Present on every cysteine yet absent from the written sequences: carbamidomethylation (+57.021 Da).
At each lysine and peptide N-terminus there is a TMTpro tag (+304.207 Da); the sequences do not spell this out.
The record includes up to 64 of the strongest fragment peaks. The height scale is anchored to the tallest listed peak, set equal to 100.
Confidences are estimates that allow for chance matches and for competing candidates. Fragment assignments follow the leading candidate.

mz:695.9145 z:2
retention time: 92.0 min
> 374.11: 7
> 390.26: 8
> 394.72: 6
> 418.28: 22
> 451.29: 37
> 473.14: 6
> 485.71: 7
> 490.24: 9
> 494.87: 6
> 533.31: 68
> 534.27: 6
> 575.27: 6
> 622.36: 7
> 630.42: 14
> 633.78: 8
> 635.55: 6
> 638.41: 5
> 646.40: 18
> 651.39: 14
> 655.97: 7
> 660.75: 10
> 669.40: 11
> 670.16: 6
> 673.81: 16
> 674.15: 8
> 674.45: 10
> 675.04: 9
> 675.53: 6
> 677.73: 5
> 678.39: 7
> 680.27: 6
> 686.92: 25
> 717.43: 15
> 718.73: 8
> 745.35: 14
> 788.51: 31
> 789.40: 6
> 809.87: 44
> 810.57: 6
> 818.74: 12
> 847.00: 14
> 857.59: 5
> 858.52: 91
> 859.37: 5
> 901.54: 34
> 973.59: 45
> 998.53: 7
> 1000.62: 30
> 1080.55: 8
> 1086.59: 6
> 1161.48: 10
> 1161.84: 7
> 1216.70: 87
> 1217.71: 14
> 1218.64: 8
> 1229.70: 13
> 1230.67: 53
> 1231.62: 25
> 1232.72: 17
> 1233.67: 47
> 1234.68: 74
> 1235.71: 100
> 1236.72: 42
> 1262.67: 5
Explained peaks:
* 374.11 = y3-NH3
* 390.26 = a1
* 418.28 = b1
* 473.14 = y4-NH3
* 490.24 = y4
* 533.31 = b2
* 534.27 = b2 iso1
* 646.40 = b3
* 674.45 = y6
* 686.92 = precursor-H2O^2
* 717.43 = b4
* 745.35 = y7
* 788.51 = b5
* 789.40 = b5 iso1
* 858.52 = y8
* 859.37 = y8 iso1
* 901.54 = b6
* 973.59 = y9
* 1000.62 = b7
* 1216.70 = b9
* 1217.71 = b9 iso1
Candidate: LDLAALVTDR (firm)
Molecular formula: C55[13C]7H108N14[15N]2O19 | Intensity explained: 43% | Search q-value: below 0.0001 | Taxon: Streptomyces formicae | Measured neutral mass: 1389.814 Da

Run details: Organism of origin: Streptomyces formicae. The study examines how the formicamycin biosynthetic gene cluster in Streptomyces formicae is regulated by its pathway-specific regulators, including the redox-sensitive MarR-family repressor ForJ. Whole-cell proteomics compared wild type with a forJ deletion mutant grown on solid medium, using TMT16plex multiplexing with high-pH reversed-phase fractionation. Recorded for this sample: material: whole-cell biomass; medium: SFM agar; time: 5 days growth. Digested with trypsin. Precursors were fragmented using CID; instrument: Orbitrap Eclipse. The fragment scans are low resolution (about ±0.5 m/z).